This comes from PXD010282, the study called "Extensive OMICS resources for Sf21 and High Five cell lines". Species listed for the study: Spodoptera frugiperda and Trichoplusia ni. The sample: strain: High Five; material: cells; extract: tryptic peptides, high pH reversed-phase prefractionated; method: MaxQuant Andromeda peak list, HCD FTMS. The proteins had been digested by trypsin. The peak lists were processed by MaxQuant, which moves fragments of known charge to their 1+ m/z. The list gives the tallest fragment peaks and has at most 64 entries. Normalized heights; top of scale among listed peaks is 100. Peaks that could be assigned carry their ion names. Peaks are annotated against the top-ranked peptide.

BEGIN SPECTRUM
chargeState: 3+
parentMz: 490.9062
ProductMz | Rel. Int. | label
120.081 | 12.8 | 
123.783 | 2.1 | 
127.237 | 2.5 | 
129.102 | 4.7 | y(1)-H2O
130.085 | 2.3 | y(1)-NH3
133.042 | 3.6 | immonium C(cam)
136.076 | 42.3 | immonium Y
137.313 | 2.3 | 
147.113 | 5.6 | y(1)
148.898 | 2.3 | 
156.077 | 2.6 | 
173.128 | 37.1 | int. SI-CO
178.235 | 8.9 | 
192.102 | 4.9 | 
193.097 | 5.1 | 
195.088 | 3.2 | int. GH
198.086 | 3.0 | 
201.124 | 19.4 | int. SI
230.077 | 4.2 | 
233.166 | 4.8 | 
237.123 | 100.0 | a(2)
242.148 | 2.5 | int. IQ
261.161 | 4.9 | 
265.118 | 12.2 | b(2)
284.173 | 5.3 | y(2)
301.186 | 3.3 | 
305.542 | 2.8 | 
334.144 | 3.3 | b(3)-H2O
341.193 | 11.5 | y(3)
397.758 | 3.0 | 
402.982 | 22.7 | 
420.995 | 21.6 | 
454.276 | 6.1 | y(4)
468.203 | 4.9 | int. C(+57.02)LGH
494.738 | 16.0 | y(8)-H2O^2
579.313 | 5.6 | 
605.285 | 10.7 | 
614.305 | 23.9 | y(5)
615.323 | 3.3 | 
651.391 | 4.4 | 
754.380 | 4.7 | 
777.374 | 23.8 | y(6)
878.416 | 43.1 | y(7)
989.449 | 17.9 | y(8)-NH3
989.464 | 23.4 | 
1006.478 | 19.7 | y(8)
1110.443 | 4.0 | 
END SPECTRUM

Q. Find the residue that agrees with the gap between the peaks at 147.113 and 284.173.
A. A gap of 137.060 fits histidine (H), residue mass 137.059.

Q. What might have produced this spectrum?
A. TYSIQTYC(+57.02)LGHK
Match confidence: confident, 99%

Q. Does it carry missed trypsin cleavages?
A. Zero.

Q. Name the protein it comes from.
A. tRNA (Guanine-N(7)-)-methyltransferase non-catalytic subunit wuho (LOC113500666, A0A7E5W9K8, Trichoplusia ni), residues 157 to 168.

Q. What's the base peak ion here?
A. What appears at m/z 237.123 is a(2), namely the first 2 residues (TY), charge 1+, minus CO.